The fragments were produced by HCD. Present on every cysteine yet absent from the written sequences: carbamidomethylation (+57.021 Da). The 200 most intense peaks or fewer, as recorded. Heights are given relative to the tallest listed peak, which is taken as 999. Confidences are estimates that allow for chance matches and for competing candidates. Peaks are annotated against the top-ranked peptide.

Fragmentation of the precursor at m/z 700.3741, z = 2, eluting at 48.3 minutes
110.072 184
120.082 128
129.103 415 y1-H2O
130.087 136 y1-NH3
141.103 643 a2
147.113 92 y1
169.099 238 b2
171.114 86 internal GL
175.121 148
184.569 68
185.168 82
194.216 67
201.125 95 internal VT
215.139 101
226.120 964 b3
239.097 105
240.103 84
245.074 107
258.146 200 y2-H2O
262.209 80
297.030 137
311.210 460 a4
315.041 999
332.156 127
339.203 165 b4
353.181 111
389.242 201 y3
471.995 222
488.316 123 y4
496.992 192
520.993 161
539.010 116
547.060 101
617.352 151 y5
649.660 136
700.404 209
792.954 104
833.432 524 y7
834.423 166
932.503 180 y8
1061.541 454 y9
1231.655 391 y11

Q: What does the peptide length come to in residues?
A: The peptide is 13 residues long.

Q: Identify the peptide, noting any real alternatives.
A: PAGLEVTDEVLEK, 99%

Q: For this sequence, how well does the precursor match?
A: Calculated m/z: 700.3694; error: +6.7 ppm.

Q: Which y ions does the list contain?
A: y1, y3, y4, y5, y7, y8, y9 and y11.

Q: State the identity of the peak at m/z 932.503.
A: You are looking at y8 at m/z 932.503, which corresponds to the last 8 residues (VTDEVLEK), charge 1+.

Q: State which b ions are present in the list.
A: b2, b3 and b4.